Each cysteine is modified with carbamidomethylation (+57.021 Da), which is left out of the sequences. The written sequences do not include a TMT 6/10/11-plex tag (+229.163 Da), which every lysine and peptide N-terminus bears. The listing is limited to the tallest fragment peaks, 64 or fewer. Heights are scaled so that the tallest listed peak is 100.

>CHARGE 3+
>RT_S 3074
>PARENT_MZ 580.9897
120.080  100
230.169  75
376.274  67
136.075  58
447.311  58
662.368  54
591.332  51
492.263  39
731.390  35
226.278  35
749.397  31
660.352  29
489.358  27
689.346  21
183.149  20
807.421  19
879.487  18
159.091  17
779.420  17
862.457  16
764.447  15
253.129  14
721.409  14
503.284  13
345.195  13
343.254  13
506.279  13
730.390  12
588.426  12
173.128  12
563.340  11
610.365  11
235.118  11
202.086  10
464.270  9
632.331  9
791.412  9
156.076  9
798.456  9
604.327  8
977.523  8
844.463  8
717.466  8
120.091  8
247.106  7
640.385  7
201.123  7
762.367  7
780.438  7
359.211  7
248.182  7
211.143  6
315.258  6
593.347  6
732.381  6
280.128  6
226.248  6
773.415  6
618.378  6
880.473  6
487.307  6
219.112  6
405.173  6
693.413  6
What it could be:
1. DFVASIDAT(-18.01)YAK [0.90]
Modifications: dehydration on T9
Formula: C75[13C]8H127N15[15N]2O23
Bonds covered: 10 of 11
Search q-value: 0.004
Protein match: DNA replication licensing factor MCM3 (MCM3, P25205)
Position in protein: 82-93
Residues the ladder does not order: I6-D7
Peak annotations: 376.274 [y1], 447.311 [y2], 610.365 [y3], 693.413 [y4], 764.447 [y5], 345.195 [b1], 492.263 [b2], 591.332 [b3], 662.368 [b4], 749.397 [b5], 977.523 [b7], 593.347 [y3-17], 862.457 [y6-17], 731.390 [b5-18], 844.463 [b6-18], 464.270 [a2], 563.340 [a3], 721.409 [a5], 173.128 [internal SI-28], 201.123 [internal SI], 219.112 [internal T(-18.01)Y-28], 247.106 [internal T(-18.01)Y], 120.080 [immonium F], 136.075 [immonium Y], 230.169 [cleaved tag]

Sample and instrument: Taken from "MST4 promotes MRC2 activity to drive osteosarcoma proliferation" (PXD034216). Organism of origin: Homo sapiens. Conditions of this sample: strain: SaOS-2; material: osteosarcoma cells; tmt mix: MST4 overexpression and empty vector control, three replicates each. Protease used: trypsin. Fragment spectra were generated by HCD and measured on Orbitrap Fusion.